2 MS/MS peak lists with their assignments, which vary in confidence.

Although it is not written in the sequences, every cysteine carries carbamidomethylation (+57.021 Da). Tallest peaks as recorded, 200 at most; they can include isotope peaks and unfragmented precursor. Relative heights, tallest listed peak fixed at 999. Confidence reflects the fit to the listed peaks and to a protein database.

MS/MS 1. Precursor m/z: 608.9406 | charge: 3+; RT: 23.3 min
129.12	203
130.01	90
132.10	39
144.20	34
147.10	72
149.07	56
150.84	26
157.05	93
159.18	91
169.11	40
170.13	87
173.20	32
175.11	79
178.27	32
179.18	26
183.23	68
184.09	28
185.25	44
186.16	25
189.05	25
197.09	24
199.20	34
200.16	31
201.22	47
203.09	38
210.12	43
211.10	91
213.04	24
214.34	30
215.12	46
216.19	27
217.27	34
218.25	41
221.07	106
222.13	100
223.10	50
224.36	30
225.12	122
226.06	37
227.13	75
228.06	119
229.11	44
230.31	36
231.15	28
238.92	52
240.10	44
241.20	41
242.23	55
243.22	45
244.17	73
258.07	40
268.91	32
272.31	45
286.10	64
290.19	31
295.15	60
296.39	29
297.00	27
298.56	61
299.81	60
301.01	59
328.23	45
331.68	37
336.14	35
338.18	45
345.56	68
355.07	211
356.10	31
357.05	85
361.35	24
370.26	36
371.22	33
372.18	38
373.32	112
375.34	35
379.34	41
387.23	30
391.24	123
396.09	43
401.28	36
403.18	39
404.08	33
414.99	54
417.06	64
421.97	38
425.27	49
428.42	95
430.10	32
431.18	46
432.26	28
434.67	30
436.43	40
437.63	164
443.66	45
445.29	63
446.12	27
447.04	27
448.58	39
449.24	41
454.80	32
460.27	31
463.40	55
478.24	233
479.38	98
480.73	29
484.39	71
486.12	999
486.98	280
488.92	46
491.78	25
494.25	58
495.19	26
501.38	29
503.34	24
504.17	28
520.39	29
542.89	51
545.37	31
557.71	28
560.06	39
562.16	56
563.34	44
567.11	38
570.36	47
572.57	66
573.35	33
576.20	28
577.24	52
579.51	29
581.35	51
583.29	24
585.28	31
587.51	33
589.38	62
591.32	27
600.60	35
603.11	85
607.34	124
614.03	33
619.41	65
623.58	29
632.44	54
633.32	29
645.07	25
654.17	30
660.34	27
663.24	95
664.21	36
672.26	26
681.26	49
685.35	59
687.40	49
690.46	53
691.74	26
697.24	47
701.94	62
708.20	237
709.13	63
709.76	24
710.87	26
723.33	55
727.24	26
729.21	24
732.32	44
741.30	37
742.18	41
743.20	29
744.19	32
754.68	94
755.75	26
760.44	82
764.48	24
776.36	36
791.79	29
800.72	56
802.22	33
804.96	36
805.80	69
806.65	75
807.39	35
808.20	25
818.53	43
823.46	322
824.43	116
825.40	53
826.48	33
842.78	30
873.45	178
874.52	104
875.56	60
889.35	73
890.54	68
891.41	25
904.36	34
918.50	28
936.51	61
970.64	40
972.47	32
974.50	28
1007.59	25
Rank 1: WMKNEEALDTESSER
Confidence in the match: confident, 99%
Molecular formula: C75H117N21O30S
Matched intensity: 12%
Backbone bonds with an ion: 5 of 14
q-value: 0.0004
Source protein: Neogenin (NEO1, Q92859)
Order taken from the database: W1-M2, K3-A7, D9-E11, S13-R15
Ions assigned: y1-18 = 157.05; imm W = 159.18; y3-18 = 373.32; y3 = 391.24; y4 = 478.24; y4 iso1 = 479.38; parent-18^3+ = 603.11; y13^2+ = 754.68; y7 = 823.46; y7 iso1 = 824.43; y8 = 936.51

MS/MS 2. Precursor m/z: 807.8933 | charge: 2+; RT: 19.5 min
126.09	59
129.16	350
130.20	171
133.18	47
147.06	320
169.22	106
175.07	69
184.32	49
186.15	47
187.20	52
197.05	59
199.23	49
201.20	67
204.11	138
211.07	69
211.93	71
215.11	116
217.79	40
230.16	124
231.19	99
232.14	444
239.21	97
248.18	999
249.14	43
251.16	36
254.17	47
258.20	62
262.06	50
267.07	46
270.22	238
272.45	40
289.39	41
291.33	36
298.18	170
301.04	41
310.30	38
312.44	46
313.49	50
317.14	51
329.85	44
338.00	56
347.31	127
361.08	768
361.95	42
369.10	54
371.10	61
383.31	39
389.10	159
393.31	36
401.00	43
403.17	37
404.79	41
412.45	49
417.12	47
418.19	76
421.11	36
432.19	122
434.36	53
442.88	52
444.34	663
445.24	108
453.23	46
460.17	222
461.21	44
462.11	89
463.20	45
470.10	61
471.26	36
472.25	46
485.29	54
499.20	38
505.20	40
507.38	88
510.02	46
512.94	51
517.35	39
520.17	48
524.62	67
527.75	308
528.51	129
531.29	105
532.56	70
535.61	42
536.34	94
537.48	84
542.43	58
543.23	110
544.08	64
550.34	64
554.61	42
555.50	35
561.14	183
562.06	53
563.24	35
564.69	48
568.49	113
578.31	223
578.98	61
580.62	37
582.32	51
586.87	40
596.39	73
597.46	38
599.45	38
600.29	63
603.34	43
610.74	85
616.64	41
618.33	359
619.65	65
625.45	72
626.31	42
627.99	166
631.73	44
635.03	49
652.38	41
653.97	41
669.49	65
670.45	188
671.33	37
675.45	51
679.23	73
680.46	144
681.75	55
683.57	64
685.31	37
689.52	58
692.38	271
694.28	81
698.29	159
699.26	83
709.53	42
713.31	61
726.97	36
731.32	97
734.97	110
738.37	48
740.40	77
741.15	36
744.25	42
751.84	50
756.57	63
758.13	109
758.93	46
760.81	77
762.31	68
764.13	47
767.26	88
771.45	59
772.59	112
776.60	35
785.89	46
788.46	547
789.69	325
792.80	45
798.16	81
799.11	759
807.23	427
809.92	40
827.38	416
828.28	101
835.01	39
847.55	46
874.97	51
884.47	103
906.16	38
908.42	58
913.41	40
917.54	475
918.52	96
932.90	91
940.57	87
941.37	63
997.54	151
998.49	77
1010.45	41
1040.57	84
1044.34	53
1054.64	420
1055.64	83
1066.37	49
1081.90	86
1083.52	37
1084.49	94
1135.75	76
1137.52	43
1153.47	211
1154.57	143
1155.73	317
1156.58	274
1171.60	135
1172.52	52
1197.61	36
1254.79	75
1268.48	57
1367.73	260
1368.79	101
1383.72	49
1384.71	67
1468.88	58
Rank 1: M[Oxidation]VGNVTGAQAYASTTK
Confidence in the match: leaning, 80%
Competing matches: another sequence or form, doubtful, 20%
Ions assigned: y1-18 = 129.16; y1 = 147.06; y2-18 or b2-17 = 230.16; y2 = 248.18; y5 = 507.38; b5 = 517.35; b6-18 = 600.29; b6 = 618.33; y6-18 = 652.38; y6 = 670.45; y6 iso1 = 671.33; b7 = 675.45; parent-18^2+ = 799.11; y9 = 940.57; y10 = 997.54; y10 iso1 = 998.49; y12 = 1197.61; b14 = 1367.73

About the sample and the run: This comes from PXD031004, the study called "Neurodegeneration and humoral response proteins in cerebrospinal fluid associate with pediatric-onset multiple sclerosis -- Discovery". The sample derives from Homo sapiens. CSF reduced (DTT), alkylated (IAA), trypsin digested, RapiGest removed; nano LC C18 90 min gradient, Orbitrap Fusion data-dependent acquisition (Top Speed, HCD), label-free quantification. The peptides come from proteins digested with trypsin. Instrument for these spectra: Orbitrap Fusion. Fragment masses are of low resolution, good to about 0.5 m/z.